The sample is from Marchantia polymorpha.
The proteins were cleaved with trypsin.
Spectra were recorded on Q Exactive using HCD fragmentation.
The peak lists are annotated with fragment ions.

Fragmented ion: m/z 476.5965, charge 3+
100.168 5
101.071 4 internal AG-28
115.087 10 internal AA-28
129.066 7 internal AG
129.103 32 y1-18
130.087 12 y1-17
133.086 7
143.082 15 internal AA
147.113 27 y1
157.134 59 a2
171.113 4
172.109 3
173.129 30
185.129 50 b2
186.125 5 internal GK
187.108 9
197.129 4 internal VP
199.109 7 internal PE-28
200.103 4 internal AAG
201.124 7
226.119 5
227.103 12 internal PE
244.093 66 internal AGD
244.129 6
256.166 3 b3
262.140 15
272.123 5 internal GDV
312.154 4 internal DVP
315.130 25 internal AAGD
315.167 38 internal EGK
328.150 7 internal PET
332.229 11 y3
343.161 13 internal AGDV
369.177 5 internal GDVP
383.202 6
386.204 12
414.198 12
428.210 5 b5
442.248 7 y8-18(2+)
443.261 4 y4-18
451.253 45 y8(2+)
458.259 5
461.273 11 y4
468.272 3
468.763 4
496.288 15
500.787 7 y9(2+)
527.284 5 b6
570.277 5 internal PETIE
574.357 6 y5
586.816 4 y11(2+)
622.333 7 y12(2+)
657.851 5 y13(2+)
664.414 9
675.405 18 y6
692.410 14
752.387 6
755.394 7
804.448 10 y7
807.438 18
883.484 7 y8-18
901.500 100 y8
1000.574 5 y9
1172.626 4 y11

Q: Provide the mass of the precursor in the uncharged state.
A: First m/z − 1.00728, then × 3: 1426.768 Da.

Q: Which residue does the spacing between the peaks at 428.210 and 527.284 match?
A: Difference 99.074, in line with valine (V) (residue mass 99.068).

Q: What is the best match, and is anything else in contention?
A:
1. IAAGDVPETIEGKK | 0.99